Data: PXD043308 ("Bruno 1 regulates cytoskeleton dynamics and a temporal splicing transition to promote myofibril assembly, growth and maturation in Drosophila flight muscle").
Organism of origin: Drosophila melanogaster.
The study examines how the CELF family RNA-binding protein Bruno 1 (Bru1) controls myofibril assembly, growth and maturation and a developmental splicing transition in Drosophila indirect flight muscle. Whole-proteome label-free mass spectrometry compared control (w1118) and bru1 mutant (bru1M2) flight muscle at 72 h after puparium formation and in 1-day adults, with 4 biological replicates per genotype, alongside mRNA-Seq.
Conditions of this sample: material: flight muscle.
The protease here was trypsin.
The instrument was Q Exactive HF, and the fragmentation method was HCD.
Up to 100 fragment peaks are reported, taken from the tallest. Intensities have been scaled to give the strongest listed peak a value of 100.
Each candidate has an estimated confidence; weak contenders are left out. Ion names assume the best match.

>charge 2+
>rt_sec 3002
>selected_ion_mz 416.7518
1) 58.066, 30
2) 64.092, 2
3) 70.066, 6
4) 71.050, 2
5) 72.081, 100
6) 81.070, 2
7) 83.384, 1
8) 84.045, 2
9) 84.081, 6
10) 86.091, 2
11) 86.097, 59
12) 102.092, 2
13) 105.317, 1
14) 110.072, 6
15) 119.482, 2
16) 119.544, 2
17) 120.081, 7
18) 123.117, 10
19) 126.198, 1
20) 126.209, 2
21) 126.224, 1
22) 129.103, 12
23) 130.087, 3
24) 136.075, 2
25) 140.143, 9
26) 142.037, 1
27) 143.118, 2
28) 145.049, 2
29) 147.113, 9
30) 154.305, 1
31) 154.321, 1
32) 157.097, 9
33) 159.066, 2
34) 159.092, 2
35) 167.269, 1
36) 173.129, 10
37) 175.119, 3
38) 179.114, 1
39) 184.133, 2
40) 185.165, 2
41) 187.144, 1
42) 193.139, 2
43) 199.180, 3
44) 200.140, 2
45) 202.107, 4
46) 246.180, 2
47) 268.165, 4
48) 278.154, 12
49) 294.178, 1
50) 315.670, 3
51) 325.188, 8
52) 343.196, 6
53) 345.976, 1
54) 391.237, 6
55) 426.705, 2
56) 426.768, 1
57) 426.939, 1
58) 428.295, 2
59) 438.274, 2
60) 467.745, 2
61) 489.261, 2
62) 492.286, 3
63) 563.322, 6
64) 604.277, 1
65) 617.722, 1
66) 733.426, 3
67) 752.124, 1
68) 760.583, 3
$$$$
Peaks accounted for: {"147.113": "y1 +K", "278.154": "y2 +M", "391.237": "y3 +I", "492.286": "y4 +T", "563.322": "y5 +A", "733.426": "y7 +GL", "157.097": "b2 +VG", "130.087": "y1-NH3", "129.103": "a2", "343.196": "internal GLAT", "72.081": "imm V", "84.081": "imm K-NH3", "86.097": "imm L/I"}
Candidates, best first:
- VGLATIMK	very strong
Calculated monoisotopic mass: 831.4888 Da
Precursor error: +0.3 ppm
Matched intensity: 57%
Cleavages seen: 7 of 7
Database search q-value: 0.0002
Protein match: Ubiquinone biosynthesis protein COQ9, mitochondrial (Coq9, Q8MKN0)
Position in protein: 252-259
Measured neutral mass: 831.489 Da